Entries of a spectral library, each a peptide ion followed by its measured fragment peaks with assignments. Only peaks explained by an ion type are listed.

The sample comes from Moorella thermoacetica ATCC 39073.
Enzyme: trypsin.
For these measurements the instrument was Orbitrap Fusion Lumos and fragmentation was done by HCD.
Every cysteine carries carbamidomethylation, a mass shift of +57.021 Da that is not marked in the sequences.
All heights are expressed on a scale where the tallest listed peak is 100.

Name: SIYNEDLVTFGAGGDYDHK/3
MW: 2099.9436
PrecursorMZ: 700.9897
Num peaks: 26
110.071 8 immonium H
120.081 24 immonium F
129.102 13 y1-18
130.086 5 y1-17
136.076 66 immonium Y
147.113 11 y1
173.129 100 a2
201.123 24 b2
266.161 8 y2-18
284.170 24 y2
359.119 14 int. NED
399.196 5 y3
522.183 11 int. YNED
562.261 12 y4
590.250 5 b5-17
633.791 25 y12^2
734.320 15 y6
791.330 30 y7
835.378 10 b7
862.376 13 y8
919.390 54 y9
1048.445 6 y10-18
1066.455 30 y10
1149.496 9 y11-18
1167.506 47 y11
1266.577 20 y12
Reliability: very high